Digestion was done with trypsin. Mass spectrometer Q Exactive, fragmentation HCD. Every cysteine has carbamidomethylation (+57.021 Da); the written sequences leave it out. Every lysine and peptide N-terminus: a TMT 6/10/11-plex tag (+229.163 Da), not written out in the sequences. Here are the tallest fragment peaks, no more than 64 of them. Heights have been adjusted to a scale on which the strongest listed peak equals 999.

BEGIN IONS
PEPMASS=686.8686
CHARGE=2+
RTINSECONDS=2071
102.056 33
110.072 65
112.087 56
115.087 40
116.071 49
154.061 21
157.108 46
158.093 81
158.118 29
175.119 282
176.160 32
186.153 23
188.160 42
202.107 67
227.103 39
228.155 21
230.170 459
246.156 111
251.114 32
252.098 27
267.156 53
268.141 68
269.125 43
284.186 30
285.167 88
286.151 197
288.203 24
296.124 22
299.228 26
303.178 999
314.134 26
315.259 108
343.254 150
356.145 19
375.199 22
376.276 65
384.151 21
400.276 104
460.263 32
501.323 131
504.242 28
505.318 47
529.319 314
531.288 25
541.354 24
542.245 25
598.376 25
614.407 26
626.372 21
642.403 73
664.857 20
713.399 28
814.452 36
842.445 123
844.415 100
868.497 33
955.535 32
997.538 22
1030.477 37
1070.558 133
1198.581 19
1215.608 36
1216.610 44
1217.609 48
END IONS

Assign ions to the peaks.
y1 175.12; y2 303.18; y4 531.29; y7 844.42; y9 1030.48; b1 343.25; b2 400.28; b3 529.32; b4 626.37; b5 713.40; b6 842.45; b7 955.54; b8 1070.56; y1-H2O 157.11; y1-NH3 158.09; y2-H2O 285.17; y2-NH3 286.15; a1 315.26; a3 501.32; a4 598.38; a6 814.45; int EP 227.10; int EPS-H2O 296.12; int EPS 314.13; int PSEID 542.25; immonium E 102.06; immonium R-NH3 112.09; tag ion 230.17

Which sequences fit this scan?
#1 LGEPSEIDQR 0.99

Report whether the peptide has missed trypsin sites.
None present.